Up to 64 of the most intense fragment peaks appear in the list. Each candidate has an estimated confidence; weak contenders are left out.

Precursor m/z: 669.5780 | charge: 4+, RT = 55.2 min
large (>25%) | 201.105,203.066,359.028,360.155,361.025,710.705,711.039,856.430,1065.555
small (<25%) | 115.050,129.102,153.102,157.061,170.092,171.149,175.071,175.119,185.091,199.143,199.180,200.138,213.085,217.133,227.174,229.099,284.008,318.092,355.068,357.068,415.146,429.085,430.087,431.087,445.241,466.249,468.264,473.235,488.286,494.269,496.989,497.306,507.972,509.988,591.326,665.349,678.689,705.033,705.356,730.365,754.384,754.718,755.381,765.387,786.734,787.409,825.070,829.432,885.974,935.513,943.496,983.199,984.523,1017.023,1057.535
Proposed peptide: SDDPMPFDIKAEMTLKTNFFATR
Estimated confidence: 0.99
Cleavages seen: 15 of 22
Taxon: Homo sapiens
Order taken from the database: S1-D2, A11-E12, M13-L15, N18-F19, F20-T22
Fragment annotation:
ion	m/z
a2+	175.071
y1+	175.119
b2+	203.066
b3+	318.092
internal PFD	360.155
b4+	415.146
internal PFDI	473.235
y4+	494.269
y10-NH3++	591.326
y11++	665.349
y18+++	710.705
y18+++ 13C	711.039
y19+++	754.384
y19+++ 13C	754.718
y6+	755.381
y13++	765.387
y20+++	786.734
y21+++	825.070
y14++	829.432
y7+	856.430
y15++	885.974
y16++	943.496
y8+	984.523
y17++	1017.023
y18++	1065.555

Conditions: Organism(s): Homo sapiens. enzyme=trypsin. Fragmentation: HCD.